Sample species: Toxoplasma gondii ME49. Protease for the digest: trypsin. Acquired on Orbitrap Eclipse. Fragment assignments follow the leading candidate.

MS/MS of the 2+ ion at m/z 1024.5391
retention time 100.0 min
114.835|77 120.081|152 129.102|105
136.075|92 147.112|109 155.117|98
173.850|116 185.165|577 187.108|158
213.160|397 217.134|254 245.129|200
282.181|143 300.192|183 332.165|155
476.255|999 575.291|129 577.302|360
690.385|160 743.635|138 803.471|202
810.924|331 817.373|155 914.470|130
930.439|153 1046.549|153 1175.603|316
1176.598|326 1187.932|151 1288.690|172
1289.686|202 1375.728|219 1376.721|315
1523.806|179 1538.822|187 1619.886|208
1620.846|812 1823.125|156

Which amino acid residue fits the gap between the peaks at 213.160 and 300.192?
Measured gap 87.032 versus residue mass 87.032: a match to serine (S).

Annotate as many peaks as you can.
120.081 (F immonium), 129.102 (y1-H2O), 147.112 (y1), 185.165 (a2), 187.108 (int. VS), 213.160 (b2), 217.134 (int. PF-CO), 245.129 (int. PF), 282.181 (b3-H2O), 300.192 (b3), 476.255 (y4), 577.302 (y5), 690.385 (y6), 803.471 (y7), 1046.549 (y9), 1175.603 (y10), 1176.598 (y10 13C), 1288.690 (y11), 1289.686 (y11 13C), 1375.728 (y12), 1376.721 (y12 13C)

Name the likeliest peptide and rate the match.
LVSEPFSIENELLTPTMK
Probability correct: 99%

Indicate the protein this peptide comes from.
Long-chain fatty acid CoA ligase, putative (TGME49_243800, S8FA45), residues 712 to 729.

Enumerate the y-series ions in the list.
y1, y4, y5, y6, y7, y9, y10, y11 and y12.

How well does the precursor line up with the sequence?
m/z (calc) = 1024.5346; error = +4.3 ppm.